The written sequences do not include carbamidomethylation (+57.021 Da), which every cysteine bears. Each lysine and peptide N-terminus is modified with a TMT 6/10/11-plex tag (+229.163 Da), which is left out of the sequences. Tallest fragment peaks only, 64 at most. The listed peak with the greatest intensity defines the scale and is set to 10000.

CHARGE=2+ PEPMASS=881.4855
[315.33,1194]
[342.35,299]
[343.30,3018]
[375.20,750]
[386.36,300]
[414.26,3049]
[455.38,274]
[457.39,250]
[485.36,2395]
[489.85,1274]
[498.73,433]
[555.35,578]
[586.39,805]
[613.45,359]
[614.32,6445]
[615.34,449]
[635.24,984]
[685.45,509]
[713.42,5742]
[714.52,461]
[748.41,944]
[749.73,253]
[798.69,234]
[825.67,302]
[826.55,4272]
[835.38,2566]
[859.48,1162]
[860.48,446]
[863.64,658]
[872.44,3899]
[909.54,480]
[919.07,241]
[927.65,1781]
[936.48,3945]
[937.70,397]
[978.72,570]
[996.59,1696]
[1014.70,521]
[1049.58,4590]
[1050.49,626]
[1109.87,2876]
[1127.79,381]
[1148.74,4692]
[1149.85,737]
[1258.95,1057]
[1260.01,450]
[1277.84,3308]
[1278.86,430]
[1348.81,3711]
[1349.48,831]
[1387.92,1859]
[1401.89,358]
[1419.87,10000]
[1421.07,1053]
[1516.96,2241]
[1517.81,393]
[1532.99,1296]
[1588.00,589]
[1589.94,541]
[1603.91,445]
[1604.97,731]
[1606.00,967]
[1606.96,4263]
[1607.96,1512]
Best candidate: IAAEVLTSLMEEAR, probability 99%
Share of listed intensity explained: 83%
Bonds covered: 13 of 13
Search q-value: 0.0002
Protein match: urocanate hydratase (PAPYR_5116, A0ABQ8UQS3)
Species: Paratrimastix pyriformis
Explained peaks: 315.33 (a1), 343.30 (b1), 375.20 (y3), 386.36 (a2), 414.26 (b2), 457.39 (a3), 485.36 (b3), 586.39 (a4), 614.32 (b4), 615.34 (b4 13C), 635.24 (y5), 685.45 (a5), 713.42 (b5), 714.52 (b5 13C), 748.41 (y6), 798.69 (a6), 826.55 (b6), 835.38 (y7), 872.44 (prec-H2O²⁺), 909.54 (b7-H2O), 927.65 (b7), 936.48 (y8), 996.59 (b8-H2O), 1014.70 (b8), 1049.58 (y9), 1050.49 (y9 13C), 1109.87 (b9-H2O), 1127.79 (b9), 1148.74 (y10), 1149.85 (y10 13C), 1258.95 (b10), 1260.01 (b10 13C), 1277.84 (y11), 1278.86 (y11 13C), 1348.81 (y12), 1387.92 (b11), 1401.89 (y13-H2O), 1419.87 (y13), 1421.07 (y13 13C), 1516.96 (b12), 1517.81 (b12 13C), 1588.00 (b13)

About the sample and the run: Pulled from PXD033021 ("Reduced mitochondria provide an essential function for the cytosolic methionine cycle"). Sample species: Paratrimastix pyriformis. Experimental condition: material: cells; tmt channels: differential centrifugation subcellular fractions (LOPIT). The proteins were cleaved with trypsin. The fragmentation method was CID, and the measurements were made on Orbitrap Fusion. Fragments were measured at unit resolution, so match them within 0.5 m/z.